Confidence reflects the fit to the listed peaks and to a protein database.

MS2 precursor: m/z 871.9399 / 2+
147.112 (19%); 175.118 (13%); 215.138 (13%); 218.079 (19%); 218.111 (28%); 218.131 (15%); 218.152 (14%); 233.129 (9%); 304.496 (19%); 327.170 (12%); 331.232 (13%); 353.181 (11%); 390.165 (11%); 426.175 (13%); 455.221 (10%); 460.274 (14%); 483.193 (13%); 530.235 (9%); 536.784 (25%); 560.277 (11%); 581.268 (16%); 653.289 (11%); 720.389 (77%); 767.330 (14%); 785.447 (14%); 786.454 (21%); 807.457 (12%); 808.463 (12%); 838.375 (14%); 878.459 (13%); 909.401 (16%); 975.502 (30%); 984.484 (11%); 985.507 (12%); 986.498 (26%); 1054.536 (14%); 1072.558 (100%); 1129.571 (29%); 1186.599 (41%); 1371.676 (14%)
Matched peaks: 147.112 y1 | 218.152 y2 | 331.232 y3 | 460.274 y4 | 720.389 y6 | 878.459 y8 | 975.502 y9 | 1072.558 y10 | 536.784 y10^2 | 1129.571 y11 | 1186.599 y12 | 1371.676 y15 | 1054.536 y10-H2O | 653.289 b10-H2O | 353.181 PPGT internal | 390.165 PYE internal
Top candidate: GLGGSGGAGGPPGTPYELAK
Assignment confidence: 99%
Competing matches: none
PTMs: none
Calculated monoisotopic mass: 1741.8635 Da
Precursor mass error: +1.0 ppm
Explained intensity: 55%
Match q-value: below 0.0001
Source protein: Proline-rich protein 12 (PRR12, Q9ULL5)
Location: 673-692
Order not shown by the fragments: G1-S5, G6-A8, G13-T14, P15-Y16

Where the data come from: Sample species: Homo sapiens. Recorded for this sample: material: cells; extract: streptavidin pull-down of biotinylated proteins. Peptides were produced with trypsin as the protease. MS used: Q Exactive HF. The peak lists were processed by MaxQuant, which moves fragments of known charge to their 1+ m/z.